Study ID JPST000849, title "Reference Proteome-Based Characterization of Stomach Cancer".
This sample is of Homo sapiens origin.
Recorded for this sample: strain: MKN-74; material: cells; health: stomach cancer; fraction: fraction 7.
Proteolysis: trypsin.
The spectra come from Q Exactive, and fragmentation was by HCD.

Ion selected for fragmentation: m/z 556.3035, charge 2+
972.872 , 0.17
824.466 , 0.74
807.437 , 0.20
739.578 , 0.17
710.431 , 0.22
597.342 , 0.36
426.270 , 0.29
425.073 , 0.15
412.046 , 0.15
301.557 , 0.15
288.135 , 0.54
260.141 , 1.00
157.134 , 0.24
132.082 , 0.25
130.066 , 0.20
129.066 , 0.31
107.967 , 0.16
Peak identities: 597.342 y6, 710.431 y7, 824.466 y8, 288.135 b2, 807.437 y8-NH3, 260.141 a2
Hits: {"TWNLGLSNAK[Label:13C(6)15N(2)]": "85%", "none of these": "15%"}
Formula: C43[13C]6H78N12[15N]2O15
Calculated monoisotopic mass: 1110.5913 Da
Error: +1.0 ppm
Bonds covered: 3 of 9
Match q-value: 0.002
From protein: Cation-independent mannose-6-phosphate receptor (IGF2R, P11717)
Residues: 688-697